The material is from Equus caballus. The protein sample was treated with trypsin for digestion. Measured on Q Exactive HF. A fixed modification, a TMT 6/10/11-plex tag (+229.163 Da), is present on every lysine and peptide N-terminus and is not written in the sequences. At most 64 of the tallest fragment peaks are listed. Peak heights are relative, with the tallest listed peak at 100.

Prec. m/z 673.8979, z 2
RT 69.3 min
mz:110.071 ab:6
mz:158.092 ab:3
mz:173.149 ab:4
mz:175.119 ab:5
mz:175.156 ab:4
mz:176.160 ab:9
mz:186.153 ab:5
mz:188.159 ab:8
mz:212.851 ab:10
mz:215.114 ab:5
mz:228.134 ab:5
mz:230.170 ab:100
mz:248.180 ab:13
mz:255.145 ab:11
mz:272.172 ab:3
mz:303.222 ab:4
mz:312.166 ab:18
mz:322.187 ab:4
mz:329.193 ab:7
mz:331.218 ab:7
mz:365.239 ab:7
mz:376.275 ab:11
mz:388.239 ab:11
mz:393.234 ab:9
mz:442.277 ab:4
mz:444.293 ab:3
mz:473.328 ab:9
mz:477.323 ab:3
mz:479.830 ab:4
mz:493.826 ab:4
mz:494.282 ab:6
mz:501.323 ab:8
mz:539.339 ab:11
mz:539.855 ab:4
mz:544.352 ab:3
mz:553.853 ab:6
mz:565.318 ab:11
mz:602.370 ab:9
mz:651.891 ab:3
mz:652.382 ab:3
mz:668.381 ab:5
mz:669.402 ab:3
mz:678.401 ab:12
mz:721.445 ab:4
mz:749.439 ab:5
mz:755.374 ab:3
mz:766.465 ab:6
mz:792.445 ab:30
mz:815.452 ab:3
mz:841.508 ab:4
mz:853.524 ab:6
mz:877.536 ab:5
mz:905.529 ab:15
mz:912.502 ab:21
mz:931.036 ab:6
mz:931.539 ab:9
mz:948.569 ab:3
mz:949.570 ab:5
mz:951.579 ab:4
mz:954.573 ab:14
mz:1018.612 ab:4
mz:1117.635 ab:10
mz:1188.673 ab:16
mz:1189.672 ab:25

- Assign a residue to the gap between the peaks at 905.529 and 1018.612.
  The gap equals 113.083 and corresponds to leucine or isoleucine (L/I), which has a residue mass of 113.084.

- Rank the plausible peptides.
  YTALNLIGPR
Estimated probability: 99%

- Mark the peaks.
  y1-17 (158.092), y1 (175.119), cleaved tag (230.170), y2-17 (255.145), y2 (272.172), y3-17 (312.166), y3 (329.193), a1 (365.239), b1 (393.234), y4 (442.277), b2 (494.282), b3 (565.318), y6-17 (652.382), y6 (669.402), b4 (678.401), b5 (792.445), y8 (853.524), a6 (877.536), b6 (905.529), y9 (954.573), b7 (1018.612)

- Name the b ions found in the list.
  b1, b2, b3, b4, b5, b6 and b7.

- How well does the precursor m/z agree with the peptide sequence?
  Theoretical m/z = 673.9033, thus error = -8.0 ppm.

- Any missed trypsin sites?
  Zero missed sites.

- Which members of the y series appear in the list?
  y1, y2, y3, y4, y6, y8 and y9.